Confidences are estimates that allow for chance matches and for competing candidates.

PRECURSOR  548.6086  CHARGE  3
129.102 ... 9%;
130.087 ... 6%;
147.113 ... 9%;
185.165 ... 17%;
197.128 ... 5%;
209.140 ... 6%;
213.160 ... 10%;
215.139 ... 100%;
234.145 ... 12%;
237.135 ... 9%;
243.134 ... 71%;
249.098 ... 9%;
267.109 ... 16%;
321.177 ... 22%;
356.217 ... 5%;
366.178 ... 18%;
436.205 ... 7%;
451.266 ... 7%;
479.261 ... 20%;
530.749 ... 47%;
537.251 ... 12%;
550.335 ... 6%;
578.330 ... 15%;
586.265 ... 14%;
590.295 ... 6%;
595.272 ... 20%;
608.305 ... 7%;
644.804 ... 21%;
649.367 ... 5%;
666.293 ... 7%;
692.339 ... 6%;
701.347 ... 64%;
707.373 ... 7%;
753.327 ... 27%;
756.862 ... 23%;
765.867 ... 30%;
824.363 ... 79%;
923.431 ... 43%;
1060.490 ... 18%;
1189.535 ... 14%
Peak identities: 215.14 (a2); 824.36 (y8); 243.13 (b2); 701.35 (y13^2+); 530.75 (y10^2+); 923.43 (y9); 765.87 (y14^2+); 753.33 (y7); 756.86 (y14-H2O^2+); 321.18 (y3); 644.80 (y12^2+); 595.27 (y11^2+); 479.26 (int(LVEH)); 1060.49 (y10); 366.18 (int(VEH)); 185.17 (int(LV-CO)); 267.11 (int(EH)); 1189.54 (y11); 586.27 (y11-H2O^2+); 537.25 (y5); 234.15 (y2); 213.16 (int(LV)); 147.11 (y1); 237.14 (int(HV)); 249.10 (int(EH-H2O)); 129.10 (y1-H2O); 666.29 (y6); 436.21 (y4); 209.14 (int(HV-CO)); 130.09 (y1-NH3); 692.34 (y13-H2O^2+); 356.22 (b3)
Proposed sequence: LELVEHVASETDSSK - 99%
Monoisotopic mass: 1642.8050 Da | Precursor error: -0.6 ppm | Cleavages seen: 14 of 14 | From protein: HU family DNA-binding protein (EHO51_09865, A0A3G8M744) | Measured neutral mass: 1642.804 Da

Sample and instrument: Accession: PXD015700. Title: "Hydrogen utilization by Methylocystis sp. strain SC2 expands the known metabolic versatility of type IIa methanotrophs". Organism of origin: Methylocystis hydrogenophila. The sample: strain: SC2; material: cells. The proteins had been digested by trypsin. Which instrument? Q Exactive.